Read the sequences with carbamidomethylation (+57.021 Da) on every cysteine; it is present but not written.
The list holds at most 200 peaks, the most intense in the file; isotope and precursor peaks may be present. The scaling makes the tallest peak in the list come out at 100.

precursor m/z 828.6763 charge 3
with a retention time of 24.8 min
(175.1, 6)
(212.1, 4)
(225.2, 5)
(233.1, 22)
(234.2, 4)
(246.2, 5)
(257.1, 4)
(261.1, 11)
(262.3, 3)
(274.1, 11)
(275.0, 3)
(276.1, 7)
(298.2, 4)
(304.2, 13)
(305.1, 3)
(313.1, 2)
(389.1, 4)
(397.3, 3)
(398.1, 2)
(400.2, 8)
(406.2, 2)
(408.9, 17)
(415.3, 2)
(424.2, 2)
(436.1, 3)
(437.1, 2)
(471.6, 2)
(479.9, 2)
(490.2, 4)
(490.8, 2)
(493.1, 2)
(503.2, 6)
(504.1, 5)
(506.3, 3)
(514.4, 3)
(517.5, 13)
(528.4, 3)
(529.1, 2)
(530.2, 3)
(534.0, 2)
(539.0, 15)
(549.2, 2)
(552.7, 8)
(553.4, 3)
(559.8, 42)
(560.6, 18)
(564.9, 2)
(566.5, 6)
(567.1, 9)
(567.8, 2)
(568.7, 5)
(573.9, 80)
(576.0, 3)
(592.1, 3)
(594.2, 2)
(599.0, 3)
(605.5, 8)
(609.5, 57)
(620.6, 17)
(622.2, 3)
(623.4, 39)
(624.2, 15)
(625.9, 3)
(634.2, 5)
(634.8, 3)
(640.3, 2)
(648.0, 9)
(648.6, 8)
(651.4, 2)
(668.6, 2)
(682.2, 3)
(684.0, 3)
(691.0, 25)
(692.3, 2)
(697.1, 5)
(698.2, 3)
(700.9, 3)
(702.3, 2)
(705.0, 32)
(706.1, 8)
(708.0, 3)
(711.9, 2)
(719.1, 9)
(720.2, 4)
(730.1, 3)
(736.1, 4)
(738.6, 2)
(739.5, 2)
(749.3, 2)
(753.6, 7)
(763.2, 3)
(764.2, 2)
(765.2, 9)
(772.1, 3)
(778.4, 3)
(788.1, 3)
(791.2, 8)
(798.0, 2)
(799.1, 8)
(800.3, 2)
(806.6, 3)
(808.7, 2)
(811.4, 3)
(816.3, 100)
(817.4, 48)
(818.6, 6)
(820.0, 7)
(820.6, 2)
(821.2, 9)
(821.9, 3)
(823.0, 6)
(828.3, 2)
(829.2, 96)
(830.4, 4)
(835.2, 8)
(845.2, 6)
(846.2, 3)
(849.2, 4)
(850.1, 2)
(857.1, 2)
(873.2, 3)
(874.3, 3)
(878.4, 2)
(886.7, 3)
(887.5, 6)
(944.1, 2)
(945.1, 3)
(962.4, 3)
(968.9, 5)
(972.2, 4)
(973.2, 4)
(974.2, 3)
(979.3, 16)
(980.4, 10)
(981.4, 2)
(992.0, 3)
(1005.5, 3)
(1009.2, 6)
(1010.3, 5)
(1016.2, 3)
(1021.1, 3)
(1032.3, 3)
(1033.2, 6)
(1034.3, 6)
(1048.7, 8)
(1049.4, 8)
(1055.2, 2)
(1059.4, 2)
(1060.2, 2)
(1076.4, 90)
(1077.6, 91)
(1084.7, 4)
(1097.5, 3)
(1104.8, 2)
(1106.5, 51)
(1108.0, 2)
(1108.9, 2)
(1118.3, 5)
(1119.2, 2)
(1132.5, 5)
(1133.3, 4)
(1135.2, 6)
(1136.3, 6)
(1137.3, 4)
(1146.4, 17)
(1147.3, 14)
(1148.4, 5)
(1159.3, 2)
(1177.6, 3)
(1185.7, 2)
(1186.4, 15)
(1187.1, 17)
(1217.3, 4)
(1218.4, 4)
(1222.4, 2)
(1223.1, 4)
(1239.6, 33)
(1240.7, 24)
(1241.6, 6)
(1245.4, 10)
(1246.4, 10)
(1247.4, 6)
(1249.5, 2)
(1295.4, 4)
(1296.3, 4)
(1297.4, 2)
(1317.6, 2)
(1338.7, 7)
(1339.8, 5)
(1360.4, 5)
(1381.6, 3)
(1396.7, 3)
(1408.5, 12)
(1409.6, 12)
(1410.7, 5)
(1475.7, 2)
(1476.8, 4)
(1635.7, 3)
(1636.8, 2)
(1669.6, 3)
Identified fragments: y(1) +R = 175.1, y(2) +E = 304.2, y(6) = 719.1, y(7) +P = 816.3, y(7)^2+ = 408.9, y(8) +Y = 979.3, y(9) +P = 1076.4, y(9)^2+ = 539.0, y(10) +Y = 1239.6, y(10)^2+ = 620.6, y(12) +HV = 1475.7, y(13) +C = 1635.7, y(18)^2+ = 1186.4, y(18)^3+ = 791.2, b(2) +IC = 274.1, b(3) +D = 389.1, b(6) +CYH = 849.2, b(7) +C = 1009.2, b(8) +H = 1146.4, b(8)^2+ = 573.9, b(9) +V = 1245.4, b(9)^2+ = 623.4, b(10) +Y = 1408.5, b(10)^2+ = 705.0, b(12)^2+ +PY = 835.2, a(6) = 821.2, y(6) iso1 = 720.2, y(7) iso1 = 817.4, b(6) iso1 = 850.1, y(8) iso1 = 980.4, b(8) iso1 = 1147.3, y(10) iso1 = 1240.7, b(10) iso1 = 1409.6, y(13) iso1 = 1636.8
Interpretation: ICDCYHCHVYPYPNTAEER - 0.99
Chemical formula: C106H150N30O34S3 | Monoisotopic mass: 2483.0093 Da | Error: -0.9 ppm | Matched intensity: 40% | Bond coverage: 13 of 18 | Protein: V-type proton ATPase 116 kDa subunit a 2 (ATP6V0A2, Q9Y487) | Measured neutral mass: 2483.007 Da | Order not fixed by the main ion series: C4-H6, N14-E17

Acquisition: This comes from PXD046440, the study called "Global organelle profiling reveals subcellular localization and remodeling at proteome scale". Species in the dataset: Homo sapiens and Human coronavirus OC43. Conditions of this sample: strain: HEK293; material: cells. Cleavage enzyme: trypsin. Fragmentation: HCD; instrument: Orbitrap Fusion Lumos. Fragment tolerance: 0.5 m/z.